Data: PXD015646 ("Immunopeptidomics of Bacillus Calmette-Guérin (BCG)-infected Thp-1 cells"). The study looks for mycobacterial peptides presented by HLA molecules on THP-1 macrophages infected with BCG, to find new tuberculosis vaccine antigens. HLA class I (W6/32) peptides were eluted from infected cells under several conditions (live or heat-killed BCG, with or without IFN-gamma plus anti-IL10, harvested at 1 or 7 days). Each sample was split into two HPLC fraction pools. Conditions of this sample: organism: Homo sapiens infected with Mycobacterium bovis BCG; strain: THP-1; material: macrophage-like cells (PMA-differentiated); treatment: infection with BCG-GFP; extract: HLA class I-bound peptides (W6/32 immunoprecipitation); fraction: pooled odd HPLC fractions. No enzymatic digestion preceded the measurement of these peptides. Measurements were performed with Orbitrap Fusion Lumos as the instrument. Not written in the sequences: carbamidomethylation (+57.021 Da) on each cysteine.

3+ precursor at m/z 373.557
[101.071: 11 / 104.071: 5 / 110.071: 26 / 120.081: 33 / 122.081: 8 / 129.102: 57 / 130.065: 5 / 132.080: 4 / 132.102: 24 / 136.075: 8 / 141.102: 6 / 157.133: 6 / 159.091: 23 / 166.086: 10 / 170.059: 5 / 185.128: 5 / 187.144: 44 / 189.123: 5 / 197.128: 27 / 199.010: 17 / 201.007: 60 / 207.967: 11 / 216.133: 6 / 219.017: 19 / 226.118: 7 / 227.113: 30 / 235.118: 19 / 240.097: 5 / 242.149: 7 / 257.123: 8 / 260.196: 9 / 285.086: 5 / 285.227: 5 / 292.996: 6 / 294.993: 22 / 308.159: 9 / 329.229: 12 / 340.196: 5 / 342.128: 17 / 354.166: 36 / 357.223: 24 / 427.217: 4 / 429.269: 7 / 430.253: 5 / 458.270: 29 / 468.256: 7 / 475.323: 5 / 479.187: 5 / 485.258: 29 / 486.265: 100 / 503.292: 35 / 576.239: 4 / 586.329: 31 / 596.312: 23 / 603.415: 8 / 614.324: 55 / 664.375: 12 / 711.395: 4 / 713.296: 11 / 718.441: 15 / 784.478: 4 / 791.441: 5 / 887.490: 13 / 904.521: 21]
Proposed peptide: TLWDKSKKL - high
Mods: none
Formula: C52H87N13O14
Calculated monoisotopic mass: 1117.6495 Da
Matched intensity: 17%
From protein: tRNA-dihydrouridine(20) synthase [NAD(P)+]-like (DUS2, Q9NX74)
Residues: 413-421
Observed mass: 1117.649 Da
Order not shown by the fragments: T1-L2, S6-K7
Annotation: {"187.144": "a2", "197.128": "b2-H2O", "132.102": "y1", "159.091": "imm(W)", "904.521": "y7", "718.441": "y6", "887.490": "y7-NH3", "260.196": "y2", "603.415": "y5", "475.323": "y4"}